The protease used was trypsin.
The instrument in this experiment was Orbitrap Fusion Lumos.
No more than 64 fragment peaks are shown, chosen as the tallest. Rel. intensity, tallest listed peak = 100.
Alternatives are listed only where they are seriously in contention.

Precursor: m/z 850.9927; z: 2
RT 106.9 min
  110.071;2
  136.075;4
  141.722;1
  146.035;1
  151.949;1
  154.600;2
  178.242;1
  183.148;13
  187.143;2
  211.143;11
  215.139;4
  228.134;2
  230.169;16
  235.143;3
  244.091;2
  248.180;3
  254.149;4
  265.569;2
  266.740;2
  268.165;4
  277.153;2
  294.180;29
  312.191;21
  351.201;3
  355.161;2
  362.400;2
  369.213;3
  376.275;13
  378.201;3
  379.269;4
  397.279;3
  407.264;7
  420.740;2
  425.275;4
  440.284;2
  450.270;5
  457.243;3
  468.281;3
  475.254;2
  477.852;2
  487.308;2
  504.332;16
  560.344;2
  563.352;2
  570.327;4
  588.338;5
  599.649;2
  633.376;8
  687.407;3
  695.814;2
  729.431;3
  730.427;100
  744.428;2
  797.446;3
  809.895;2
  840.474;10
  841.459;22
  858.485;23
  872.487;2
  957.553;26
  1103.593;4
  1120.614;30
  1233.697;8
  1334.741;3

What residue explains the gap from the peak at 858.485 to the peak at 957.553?
The step is 99.068; valine (V) has residue mass 99.068 and matches it.

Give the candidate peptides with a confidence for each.
GVPLTIYVQPEQK[TMT6plex]
ID confidence: secure

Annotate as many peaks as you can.
Imm-Y 136.075
int PL-CO 183.148
int LT-CO 187.143
int PL 211.143
int LT 215.139
int VQ 228.134
whole tag 230.169
b3 254.149
int IY 277.153
int PLT-H2O 294.180
int PLT 312.191
int QPE 355.161
y1 376.275
int TIY 378.201
int PLTI 425.275
a5 440.284
b5-H2O 450.270
b5 468.281
y2-NH3 487.308
y2 504.332
b6-H2O 563.352
int PLTIY 588.338
y3 633.376
int PLTIYV 687.407
y4 730.427
b7 744.428
y5-H2O 840.474
y5-NH3 841.459
y5 858.485
y6 957.553
y7-NH3 1103.593
y7 1120.614
y8 1233.697
y9 1334.741

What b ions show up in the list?
b3, b5 and b7.

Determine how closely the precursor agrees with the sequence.
The calculated m/z comes out at 850.9929, for an error of -0.2 ppm.

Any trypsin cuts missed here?
None were missed.

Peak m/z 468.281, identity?
The ion at m/z 468.281 is b5, corresponding to the first 5 residues (GVPLT), charge 1+.